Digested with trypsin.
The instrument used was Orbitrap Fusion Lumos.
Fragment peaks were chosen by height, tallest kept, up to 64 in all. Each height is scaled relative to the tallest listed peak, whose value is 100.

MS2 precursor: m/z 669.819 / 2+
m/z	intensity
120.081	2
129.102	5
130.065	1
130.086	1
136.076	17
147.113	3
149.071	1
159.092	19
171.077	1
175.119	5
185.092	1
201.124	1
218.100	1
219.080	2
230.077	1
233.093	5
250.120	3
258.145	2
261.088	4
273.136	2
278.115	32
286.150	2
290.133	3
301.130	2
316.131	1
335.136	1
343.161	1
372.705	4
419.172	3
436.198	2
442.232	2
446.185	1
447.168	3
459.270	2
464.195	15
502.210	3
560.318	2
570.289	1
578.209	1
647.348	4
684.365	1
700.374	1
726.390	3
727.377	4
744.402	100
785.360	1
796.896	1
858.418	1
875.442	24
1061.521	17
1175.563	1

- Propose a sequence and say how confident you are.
  1. YNWMPSTGVQR [99%]

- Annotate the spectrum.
  imm Y 136.076
imm W 159.092
y1 175.119
int PS 185.092
a2 250.120
int TGV 258.145
b2-NH3 261.088
int NW-CO 273.136
b2 278.115
y2-NH3 286.150
int NW 301.130
int MPS 316.131
int PSTG 343.161
y7^2 372.705
a3 436.198
int PSTGV 442.232
b3-H2O 446.185
b3-NH3 447.168
y4 459.270
b3 464.195
int WMPS 502.210
y5 560.318
int PSTGVQ 570.289
b4-NH3 578.209
y6 647.348
y7-H2O 726.390
y7-NH3 727.377
y7 744.402
y8-NH3 858.418
y8 875.442
y9 1061.521
y10 1175.563

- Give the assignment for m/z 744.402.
  m/z: 744.402 | Ion: y7 | Description: the last 7 residues (PSTGVQR), charge 1+